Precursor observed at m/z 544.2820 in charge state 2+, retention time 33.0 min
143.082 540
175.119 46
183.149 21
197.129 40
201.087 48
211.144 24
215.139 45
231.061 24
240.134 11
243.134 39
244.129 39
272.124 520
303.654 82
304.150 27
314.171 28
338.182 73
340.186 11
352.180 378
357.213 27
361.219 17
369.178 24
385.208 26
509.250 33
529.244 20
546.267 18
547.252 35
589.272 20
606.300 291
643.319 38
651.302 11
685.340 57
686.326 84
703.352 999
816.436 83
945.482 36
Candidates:
- AAELPPGNYR - almost certain, 99%
Modified residues: none
Chemical formula: C48H74N14O15
Calculated monoisotopic mass: 1086.5458 Da
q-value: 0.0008
Species: Homo sapiens
Observed mass: 1086.549 Da
Fragment matches: 703.352: y6; 143.082: b2; 272.124: b3; 352.180: y6^2+; 606.300: y5; 686.326: y6-17; 816.436: y7; 303.654: y5^2+; 338.182: y2; 201.087: internal-AE; 175.119: y1; 215.139: internal-EL-28; 243.134: internal-EL; 244.129: a3; 945.482: y8; 509.250: y4; 314.171: internal-AEL; 357.213: a4; 385.208: b4; 211.144: internal-LP; 183.149: internal-LP-28; 529.244: internal-PPGNY; 589.272: y5-17; 340.186: internal-ELP

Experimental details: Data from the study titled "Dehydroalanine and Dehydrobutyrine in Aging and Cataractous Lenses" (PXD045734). The sample material stems from Homo sapiens. Enzyme used for proteolysis: trypsin. Instrument: Q Exactive, HCD.